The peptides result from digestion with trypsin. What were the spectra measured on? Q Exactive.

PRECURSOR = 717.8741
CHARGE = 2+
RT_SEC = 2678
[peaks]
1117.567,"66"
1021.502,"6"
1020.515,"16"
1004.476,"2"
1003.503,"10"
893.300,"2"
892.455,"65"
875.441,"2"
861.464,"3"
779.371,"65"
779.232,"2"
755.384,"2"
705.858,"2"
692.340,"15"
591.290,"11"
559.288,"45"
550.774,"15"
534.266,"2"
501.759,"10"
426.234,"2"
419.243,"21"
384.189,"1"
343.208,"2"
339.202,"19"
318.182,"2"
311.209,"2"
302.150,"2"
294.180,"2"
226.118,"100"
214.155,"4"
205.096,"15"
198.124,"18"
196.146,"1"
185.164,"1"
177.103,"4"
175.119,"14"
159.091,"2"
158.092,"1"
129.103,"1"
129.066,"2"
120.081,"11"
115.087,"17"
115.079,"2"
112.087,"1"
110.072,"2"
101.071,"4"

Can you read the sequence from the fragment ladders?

The precursor is at m/z 717.8741, its charge is 2+, and its neutral mass is 1433.734 Da.

y ladder, read from the C-terminal end, beginning with water plus a proton (19.018):
y1 175.119: +156.101 = R
y3 419.243: +244.124 = a gap that could be F + P, or L/I + M
y4 534.266: +115.023 = D
y5 591.290: +57.024 = G
y6 692.340: +101.050 = T
y7 779.371: +87.031 = S
y8 892.455: +113.084 = L/I
y9 1020.515: +128.060 = Q
y10 1117.567: +97.052 = P
The whole peptide (MH+) lies 317.17 above the last y ion, matching a stretch of undetermined residues

The b-ion series, read from the N-terminus, with a start of 1.007 (one proton):
b2 205.096: +204.089 = a gap that could be F + G
b3 318.182: +113.086 = L/I

Result: [204.089 Da]LPQLSTGD[244.124 Da]R, incomplete where a mass is shown. Leu and Ile weigh the same, so both are written L.

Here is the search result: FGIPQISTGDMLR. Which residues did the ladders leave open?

FG weighs 204.090, for the gap of 204.089.
ML weighs 244.125, for the gap of 244.124.
Total: 1433.734 Da calculated, 1433.734 Da from the precursor.

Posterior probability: 99%
Peak labels: {"101.07": "immonium Q", "112.09": "immonium R-NH3", "120.08": "immonium F", "158.09": "y1-NH3", "175.12": "y1", "177.10": "a2", "198.12": "internal PQ-CO", "205.10": "b2", "226.12": "internal PQ", "318.18": "b3", "339.20": "internal IPQ", "419.24": "y3", "426.23": "internal PQIS", "501.76": "y9-H2O(2+)", "534.27": "y4", "550.77": "y10-NH3(2+)", "559.29": "y10(2+)", "591.29": "y5", "692.34": "y6", "779.37": "y7", "892.46": "y8", "1020.52": "y9", "1117.57": "y10"}